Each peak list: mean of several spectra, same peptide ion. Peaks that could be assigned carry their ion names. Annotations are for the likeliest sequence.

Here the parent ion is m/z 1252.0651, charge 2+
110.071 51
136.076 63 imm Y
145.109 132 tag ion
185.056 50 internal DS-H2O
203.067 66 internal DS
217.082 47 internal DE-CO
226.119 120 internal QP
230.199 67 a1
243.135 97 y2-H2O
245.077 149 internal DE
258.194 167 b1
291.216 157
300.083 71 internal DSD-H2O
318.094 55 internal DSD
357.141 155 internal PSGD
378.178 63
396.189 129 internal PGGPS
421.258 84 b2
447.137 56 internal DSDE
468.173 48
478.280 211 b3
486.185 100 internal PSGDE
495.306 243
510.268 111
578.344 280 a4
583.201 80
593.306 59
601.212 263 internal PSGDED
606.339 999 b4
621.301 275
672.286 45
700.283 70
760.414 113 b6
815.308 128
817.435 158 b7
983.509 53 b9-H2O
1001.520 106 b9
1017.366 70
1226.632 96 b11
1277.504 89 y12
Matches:
* [+144.1021]-LYGQPGGPSPQPSGDEDVDSDEL - 0.90
Modifications: an iTRAQ 4-plex tag on the N-terminus
Elemental formula: C103[13C]3H159N26[15N]O43

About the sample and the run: The sample was sourced from Plasmodium falciparum. The data were collected using HCD fragmentation.